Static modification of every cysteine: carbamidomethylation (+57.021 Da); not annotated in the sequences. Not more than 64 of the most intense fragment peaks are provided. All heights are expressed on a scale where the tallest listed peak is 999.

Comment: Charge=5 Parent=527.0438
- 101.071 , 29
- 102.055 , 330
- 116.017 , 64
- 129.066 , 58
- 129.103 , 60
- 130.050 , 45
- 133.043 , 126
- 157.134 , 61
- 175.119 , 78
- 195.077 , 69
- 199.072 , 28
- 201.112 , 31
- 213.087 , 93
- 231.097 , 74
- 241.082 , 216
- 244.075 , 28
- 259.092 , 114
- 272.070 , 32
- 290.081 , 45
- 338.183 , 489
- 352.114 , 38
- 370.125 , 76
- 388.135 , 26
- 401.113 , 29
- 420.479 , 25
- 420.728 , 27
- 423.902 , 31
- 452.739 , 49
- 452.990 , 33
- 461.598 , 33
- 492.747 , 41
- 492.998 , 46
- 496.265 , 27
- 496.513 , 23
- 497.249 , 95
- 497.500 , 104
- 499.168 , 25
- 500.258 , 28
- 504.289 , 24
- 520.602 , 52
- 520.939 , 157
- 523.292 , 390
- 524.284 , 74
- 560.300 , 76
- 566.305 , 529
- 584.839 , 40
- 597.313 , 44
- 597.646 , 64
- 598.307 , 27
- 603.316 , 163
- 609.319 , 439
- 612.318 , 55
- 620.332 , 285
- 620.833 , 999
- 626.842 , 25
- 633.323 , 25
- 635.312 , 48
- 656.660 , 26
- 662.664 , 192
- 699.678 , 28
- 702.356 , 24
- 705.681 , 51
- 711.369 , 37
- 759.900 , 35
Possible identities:
1. EEEEECEEGQIPRPRPQHPER | high, 99%
PTMs: only the fixed ones; Formula: C107H167N35O41S; Share of listed intensity explained: 44%; Cleavages seen: 12 of 20; Order not fixed by the main ion series: P12-H18, P19-E20
Labelled peaks: 101.07 imm. Q | 102.06 a1 | 133.04 imm. C(cam) | 175.12 y1 | 201.11 y3++ | 231.10 a2 | 241.08 b2-H2O | 259.09 b2 | 272.07 internal EC-H2O | 290.08 internal EC | 370.13 b3-H2O | 388.14 b3 | 423.90 y10+++ | 461.60 y11+++ | 499.17 b4-H2O | 500.26 y8-NH3++ | 504.29 y12+++ | 523.29 y13+++ | 566.31 y14+++ | 609.32 y15+++ | 626.84 y10-NH3++ | 662.66 y16+++ | 705.68 y17+++

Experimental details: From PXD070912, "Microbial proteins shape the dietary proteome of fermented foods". Sample details: material: tempeh; extract: SDS lysate, S-Trap tryptic peptides. The digest was prepared with trypsin. MS/MS on Orbitrap Exploris 480, fragmentation by HCD.